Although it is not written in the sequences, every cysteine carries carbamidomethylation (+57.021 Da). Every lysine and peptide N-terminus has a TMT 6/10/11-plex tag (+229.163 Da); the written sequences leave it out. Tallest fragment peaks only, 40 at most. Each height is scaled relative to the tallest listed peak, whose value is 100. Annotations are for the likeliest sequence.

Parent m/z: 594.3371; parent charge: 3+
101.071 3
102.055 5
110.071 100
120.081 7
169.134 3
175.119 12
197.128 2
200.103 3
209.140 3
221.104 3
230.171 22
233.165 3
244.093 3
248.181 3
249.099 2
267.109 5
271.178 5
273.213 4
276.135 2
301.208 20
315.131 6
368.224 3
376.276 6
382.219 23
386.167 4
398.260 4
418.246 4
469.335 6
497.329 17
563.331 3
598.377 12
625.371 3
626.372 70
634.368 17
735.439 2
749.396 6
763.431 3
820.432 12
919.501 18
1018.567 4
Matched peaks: 175.119 y1; 563.331 y5; 634.368 y6; 749.396 y7; 820.432 y8; 919.501 y9; 1018.567 y10; 301.208 b1; 398.260 b2; 497.329 b3; 626.372 b4; 763.431 b5; 382.219 b5^2; 271.178 y2-NH3; 418.246 y3-NH3; 273.213 a1; 469.335 a3; 598.377 a4; 735.439 a5; 169.134 internal PV-CO; 197.128 internal PV; 200.103 internal AGA; 244.093 internal DAG; 249.099 internal EH-H2O; 267.109 internal EH; 276.135 internal GAF; 315.131 internal ADAG; 102.055 imm E; 110.071 imm H; 120.081 imm F; 230.171 intact tag
Proposed sequence: APVEHVVADAGAFLR - confident
Precursor mass error: +3.4 ppm
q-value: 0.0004
Observed mass: 1779.989 Da
Residues the ladder does not order: G11-L14

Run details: Material from Mus musculus was analysed. Experimental condition: strain: C3H/10T1/2; material: cell lysate; extract: 4xS1m aptamer RNA pulldown, RNase A eluate. The proteins were cleaved with trypsin. The fragmentation method was HCD, and the measurements were made on LTQ Orbitrap Elite.